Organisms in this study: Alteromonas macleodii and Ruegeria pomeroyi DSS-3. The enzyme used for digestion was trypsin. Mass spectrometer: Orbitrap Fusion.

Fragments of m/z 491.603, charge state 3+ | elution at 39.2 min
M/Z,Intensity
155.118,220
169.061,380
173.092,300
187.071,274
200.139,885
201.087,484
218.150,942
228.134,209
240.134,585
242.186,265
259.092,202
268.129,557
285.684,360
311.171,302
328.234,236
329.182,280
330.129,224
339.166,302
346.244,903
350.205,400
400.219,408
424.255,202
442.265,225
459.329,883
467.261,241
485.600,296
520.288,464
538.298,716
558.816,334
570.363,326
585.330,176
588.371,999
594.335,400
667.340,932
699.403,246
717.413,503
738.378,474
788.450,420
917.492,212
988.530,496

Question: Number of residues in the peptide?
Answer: A total of 14 residues.

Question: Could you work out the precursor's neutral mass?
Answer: Evaluating 3 × (m/z − 1.00728) gives 1471.787 Da.

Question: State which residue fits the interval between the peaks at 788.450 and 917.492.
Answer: The step is 129.042; glutamate (E) has residue mass 129.043 and matches it.

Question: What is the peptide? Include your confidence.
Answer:
1. EGVAKAEAEEIKAK | very strong

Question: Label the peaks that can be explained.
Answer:
b2-H2O	169.061
AE-CO internal	173.092
b2	187.071
y2-H2O	200.139
AE internal	201.087
y2	218.150
GVA internal	228.134
IK internal	242.186
EE internal	259.092
b3-H2O	268.129
y5-H2O^2+	285.684
KAE-H2O internal	311.171
y3-H2O	328.234
KAE internal	329.182
EAE internal	330.129
b4-H2O	339.166
y3	346.244
y6-H2O^2+	350.205
AKAE internal	400.219
EIKA internal	442.265
y4	459.329
b5-H2O	467.261
p-H2O^3+	485.600
b6-H2O	538.298
y10^2+	558.816
y5-H2O	570.363
y11-H2O^2+	585.330
y5	588.371
y11^2+	594.335
b7-H2O	667.340
y6-H2O	699.403
y6	717.413
b8-H2O	738.378
y7	788.450
y8	917.492
y9	988.530

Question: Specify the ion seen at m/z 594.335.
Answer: The ion observed at m/z 594.335 is y11^2+. It represents the last 11 residues (AKAEAEEIKAK), charge 2+.